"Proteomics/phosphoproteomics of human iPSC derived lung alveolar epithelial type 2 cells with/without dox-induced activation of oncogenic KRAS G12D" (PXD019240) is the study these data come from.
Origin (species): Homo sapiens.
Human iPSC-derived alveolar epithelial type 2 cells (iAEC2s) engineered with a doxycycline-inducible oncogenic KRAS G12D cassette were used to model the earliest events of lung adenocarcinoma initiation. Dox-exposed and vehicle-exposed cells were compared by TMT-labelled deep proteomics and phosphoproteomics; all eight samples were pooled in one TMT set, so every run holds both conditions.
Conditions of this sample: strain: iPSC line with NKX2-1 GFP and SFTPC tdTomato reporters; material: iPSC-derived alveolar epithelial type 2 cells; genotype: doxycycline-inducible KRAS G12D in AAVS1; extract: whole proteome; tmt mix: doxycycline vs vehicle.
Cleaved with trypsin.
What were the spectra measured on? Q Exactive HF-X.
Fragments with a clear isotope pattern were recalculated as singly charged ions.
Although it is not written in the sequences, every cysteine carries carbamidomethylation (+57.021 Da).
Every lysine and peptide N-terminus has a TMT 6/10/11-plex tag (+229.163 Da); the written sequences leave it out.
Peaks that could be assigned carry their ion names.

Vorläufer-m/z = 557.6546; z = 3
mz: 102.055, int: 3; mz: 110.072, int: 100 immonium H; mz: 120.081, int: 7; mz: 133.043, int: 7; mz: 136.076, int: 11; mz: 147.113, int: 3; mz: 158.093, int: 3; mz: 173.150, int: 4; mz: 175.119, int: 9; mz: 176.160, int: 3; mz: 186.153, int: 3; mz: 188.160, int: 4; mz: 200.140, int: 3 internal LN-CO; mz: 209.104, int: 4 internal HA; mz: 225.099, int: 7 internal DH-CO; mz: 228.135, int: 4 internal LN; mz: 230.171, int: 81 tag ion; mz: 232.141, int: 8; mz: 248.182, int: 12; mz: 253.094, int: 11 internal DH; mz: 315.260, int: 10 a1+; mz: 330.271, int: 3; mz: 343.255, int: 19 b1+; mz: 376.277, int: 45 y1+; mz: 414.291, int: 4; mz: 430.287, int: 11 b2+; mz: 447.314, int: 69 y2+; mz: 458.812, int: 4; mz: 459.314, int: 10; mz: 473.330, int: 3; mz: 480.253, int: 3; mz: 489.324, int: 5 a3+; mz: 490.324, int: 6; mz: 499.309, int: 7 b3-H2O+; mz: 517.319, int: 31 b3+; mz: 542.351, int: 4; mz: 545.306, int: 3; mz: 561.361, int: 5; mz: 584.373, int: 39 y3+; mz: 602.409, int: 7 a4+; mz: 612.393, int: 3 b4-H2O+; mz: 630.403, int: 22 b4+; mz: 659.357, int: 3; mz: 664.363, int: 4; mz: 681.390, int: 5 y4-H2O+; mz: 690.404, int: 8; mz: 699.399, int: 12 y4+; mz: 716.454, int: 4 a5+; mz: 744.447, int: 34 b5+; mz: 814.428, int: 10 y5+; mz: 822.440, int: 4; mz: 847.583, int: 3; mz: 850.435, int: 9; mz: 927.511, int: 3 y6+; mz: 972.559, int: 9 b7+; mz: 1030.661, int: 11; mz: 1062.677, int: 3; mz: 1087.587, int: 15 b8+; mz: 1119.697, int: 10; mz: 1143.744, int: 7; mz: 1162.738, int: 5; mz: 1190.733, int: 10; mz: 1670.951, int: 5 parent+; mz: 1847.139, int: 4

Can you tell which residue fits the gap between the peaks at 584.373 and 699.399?
Gap: 115.026 | Match: aspartate (D) | Residue mass: 115.027

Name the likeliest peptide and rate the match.
1. LSSLNLDDHAK | 99%

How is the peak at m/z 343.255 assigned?
At m/z 343.255: b1+, corresponding to the first residue (L), charge 1+.

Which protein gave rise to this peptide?
Small ribosomal subunit protein mS35 (MRPS35, P82673), residues 177 to 187.

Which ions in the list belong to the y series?
y1, y2, y3, y4, y5 and y6.

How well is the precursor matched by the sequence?
+0.9 ppm, based on a calculated m/z of 557.6541.